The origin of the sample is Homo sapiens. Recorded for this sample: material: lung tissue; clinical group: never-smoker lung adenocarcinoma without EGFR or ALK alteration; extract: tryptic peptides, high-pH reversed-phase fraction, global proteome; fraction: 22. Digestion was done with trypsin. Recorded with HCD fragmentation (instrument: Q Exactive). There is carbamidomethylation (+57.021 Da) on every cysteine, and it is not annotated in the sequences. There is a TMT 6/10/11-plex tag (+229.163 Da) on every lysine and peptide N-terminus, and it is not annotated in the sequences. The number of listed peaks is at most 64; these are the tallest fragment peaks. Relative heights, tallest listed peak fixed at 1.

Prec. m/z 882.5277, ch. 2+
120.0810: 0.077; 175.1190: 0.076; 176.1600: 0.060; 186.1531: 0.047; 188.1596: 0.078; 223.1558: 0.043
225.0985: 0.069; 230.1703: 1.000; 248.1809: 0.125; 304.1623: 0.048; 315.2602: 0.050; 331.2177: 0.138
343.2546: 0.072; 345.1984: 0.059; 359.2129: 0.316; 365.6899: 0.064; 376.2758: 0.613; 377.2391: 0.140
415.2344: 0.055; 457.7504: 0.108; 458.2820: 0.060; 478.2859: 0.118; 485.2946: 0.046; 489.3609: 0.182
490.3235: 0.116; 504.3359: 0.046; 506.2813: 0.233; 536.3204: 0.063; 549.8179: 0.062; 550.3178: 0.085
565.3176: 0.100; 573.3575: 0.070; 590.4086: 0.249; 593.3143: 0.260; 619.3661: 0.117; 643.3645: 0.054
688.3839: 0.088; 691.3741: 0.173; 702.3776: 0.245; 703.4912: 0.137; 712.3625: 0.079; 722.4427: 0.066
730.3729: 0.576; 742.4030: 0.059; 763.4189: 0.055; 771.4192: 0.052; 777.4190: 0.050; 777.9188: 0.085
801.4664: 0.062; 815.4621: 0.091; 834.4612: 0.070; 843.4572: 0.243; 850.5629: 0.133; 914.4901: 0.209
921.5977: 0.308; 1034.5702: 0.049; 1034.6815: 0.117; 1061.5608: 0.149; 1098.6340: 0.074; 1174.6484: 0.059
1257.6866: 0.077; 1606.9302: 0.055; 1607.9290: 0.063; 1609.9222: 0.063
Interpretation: EFSHIAFLTIK
Probability: 0.99
Elemental formula: C79[13C]8H136N16[15N]2O20
Share of listed intensity explained: 69%
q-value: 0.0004
Species: Homo sapiens
Order taken from the database: none
What each peak is:
120.0810: 0.077 [imm F]; 175.1190: 0.076 [?]; 176.1600: 0.060 [?]; 186.1531: 0.047 [?]; 188.1596: 0.078 [?]; 223.1558: 0.043 [?]
225.0985: 0.069 [internal SH]; 230.1703: 1.000 [intact tag]; 248.1809: 0.125 [?]; 304.1623: 0.048 [?]; 315.2602: 0.050 [?]; 331.2177: 0.138 [a1+]
343.2546: 0.072 [?]; 345.1984: 0.059 [?]; 359.2129: 0.316 [b1+]; 365.6899: 0.064 [?]; 376.2758: 0.613 [y1+]; 377.2391: 0.140 [?]
415.2344: 0.055 [?]; 457.7504: 0.108 [b6++]; 458.2820: 0.060 [?]; 478.2859: 0.118 [a2+]; 485.2946: 0.046 [?]; 489.3609: 0.182 [y2+]
490.3235: 0.116 [?]; 504.3359: 0.046 [?]; 506.2813: 0.233 [b2+]; 536.3204: 0.063 [?]; 549.8179: 0.062 [?]; 550.3178: 0.085 [?]
565.3176: 0.100 [a3+]; 573.3575: 0.070 [?]; 590.4086: 0.249 [y3+]; 593.3143: 0.260 [b3+]; 619.3661: 0.117 [?]; 643.3645: 0.054 [?]
688.3839: 0.088 [?]; 691.3741: 0.173 [?]; 702.3776: 0.245 [a4+]; 703.4912: 0.137 [y4+]; 712.3625: 0.079 [b4-H2O+]; 722.4427: 0.066 [?]
730.3729: 0.576 [b4+]; 742.4030: 0.059 [?]; 763.4189: 0.055 [?]; 771.4192: 0.052 [?]; 777.4190: 0.050 [?]; 777.9188: 0.085 [?]
801.4664: 0.062 [?]; 815.4621: 0.091 [a5+]; 834.4612: 0.070 [?]; 843.4572: 0.243 [b5+]; 850.5629: 0.133 [y5+]; 914.4901: 0.209 [b6+]
921.5977: 0.308 [y6+]; 1034.5702: 0.049 [?]; 1034.6815: 0.117 [y7+]; 1061.5608: 0.149 [b7+]; 1098.6340: 0.074 [?]; 1174.6484: 0.059 [b8+]
1257.6866: 0.077 [b9-H2O+]; 1606.9302: 0.055 [?]; 1607.9290: 0.063 [?]; 1609.9222: 0.063 [?]